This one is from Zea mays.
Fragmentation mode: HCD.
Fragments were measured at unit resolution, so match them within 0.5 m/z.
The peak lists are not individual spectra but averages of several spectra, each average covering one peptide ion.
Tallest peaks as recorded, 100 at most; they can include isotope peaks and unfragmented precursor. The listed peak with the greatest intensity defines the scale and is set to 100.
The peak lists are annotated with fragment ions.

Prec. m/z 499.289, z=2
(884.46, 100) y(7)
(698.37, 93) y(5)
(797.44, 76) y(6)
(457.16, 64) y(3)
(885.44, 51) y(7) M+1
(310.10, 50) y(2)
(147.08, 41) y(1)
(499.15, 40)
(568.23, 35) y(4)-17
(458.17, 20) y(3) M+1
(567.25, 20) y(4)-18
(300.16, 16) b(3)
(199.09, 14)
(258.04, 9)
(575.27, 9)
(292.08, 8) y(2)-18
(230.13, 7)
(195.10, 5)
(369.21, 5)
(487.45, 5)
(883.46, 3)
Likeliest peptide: LSVLQFYK [0.99]
Intensity explained: 85%
Order not shown by the fragments: L4-Q5